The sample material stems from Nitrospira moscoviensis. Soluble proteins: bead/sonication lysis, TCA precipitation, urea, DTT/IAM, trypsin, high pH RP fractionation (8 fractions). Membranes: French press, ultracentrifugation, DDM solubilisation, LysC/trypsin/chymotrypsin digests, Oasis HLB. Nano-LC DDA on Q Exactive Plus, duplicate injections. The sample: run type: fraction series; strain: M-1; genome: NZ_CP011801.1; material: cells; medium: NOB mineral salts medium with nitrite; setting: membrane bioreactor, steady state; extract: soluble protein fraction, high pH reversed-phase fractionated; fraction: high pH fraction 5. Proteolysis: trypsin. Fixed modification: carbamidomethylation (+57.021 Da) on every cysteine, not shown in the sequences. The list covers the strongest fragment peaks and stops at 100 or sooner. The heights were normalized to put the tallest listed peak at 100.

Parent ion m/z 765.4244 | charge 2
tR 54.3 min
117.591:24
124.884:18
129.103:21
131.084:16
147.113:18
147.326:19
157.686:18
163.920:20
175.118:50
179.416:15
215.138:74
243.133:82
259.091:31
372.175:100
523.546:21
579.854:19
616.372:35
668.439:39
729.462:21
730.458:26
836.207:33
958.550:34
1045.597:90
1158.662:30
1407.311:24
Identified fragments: 175.12 = y1+, 215.14 = a2+, 243.13 = b2+, 259.09 = int(EE), 372.18 = b3+, 579.85 = y10++, 616.37 = y5+, 729.46 = y6+, 958.55 = y8+, 1045.60 = y9+, 1158.66 = y10+
Top hit: IEELSTQLEALKR (confident)
PTMs: none | Elemental formula: C66H116N18O23 | Calculated mass: 1528.8461 Da | Backbone bonds with an ion: 7 of 12 | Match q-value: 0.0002 | Protein match: Outer membrane lipoprotein BamD-like domain-containing protein (NITMOv2_2231, A0A0K2GDF4) | Position in protein: 215-227 | Protein's organism: Nitrospira moscoviensis | Neutral mass: 1528.834 Da | Order not fixed by the main ion series: I1-E2, T6-Q7, E9-K12